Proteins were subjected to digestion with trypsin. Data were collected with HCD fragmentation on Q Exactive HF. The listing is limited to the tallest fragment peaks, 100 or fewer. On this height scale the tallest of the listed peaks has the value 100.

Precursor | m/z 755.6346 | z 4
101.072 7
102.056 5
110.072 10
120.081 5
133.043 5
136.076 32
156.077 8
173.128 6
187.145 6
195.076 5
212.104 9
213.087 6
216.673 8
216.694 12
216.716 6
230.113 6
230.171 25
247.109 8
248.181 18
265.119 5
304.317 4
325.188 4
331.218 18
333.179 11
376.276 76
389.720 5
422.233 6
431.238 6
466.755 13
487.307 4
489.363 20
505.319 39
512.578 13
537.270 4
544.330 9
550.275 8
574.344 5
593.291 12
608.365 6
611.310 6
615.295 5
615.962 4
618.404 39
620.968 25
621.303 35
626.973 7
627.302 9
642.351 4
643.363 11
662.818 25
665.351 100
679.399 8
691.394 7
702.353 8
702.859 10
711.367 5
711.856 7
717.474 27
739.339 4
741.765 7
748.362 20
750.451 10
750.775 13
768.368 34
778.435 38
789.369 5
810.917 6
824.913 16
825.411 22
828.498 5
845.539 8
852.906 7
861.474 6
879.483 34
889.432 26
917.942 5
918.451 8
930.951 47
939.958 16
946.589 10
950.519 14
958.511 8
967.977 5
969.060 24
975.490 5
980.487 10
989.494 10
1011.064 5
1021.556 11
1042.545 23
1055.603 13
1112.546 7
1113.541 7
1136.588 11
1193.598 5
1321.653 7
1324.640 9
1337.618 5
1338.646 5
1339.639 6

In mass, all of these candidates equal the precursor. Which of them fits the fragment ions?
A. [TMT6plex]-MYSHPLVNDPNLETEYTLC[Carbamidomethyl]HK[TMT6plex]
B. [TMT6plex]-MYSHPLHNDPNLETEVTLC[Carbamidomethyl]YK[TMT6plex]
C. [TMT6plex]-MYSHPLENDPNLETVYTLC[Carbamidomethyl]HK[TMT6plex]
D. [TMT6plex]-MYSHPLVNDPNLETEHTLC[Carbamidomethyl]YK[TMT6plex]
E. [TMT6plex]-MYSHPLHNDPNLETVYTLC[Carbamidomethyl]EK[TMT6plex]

E
Number of matched b and y ions: 5 for A, 15 for B, 5 for C, 5 for D and 23 for E.

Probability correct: 99%
Annotated peaks:
- 102.056: immonium E
- 110.072: immonium H
- 133.043: immonium C(cam)
- 136.076: immonium Y
- 212.104: PN internal
- 213.087: DP internal
- 230.171: whole tag
- 247.109: YT-H2O internal
- 265.119: YT internal
- 325.188: PNL internal
- 333.179: y3^2
- 376.276: y1
- 389.720: y4^2
- 431.238: y5-H2O^2
- 487.307: y2-H2O
- 505.319: y2
- 512.578: b11^3
- 550.275: b12^3
- 593.291: b13^3
- 611.310: b3
- 626.973: b14^3
- 627.302: b14^3 M+1
- 662.818: b9^2
- 665.351: y3
- 748.362: b4
- 768.368: b11^2
- 778.435: y4
- 824.913: b12^2
- 825.411: b12^2 M+1
- 861.474: y5-H2O
- 879.483: y5
- 889.432: b13^2
- 930.951: b14-H2O^2
- 939.958: b14^2
- 958.511: b6
- 980.487: b15-H2O^2
- 989.494: b15^2
- 1042.545: y6
- 1112.546: b17-H2O^2
- 1136.588: y17^2
- 1321.653: y20-NH3^2
- 1324.640: b9
Likely co-fragmented peptide: [TMT6plex]-SQVFSTAADGQTQVEIK[TMT6plex] (3+), giving y2 489.363, b3 544.330, y3 618.404, y4 717.474, b7 950.519, b8 1021.556, b10 1193.598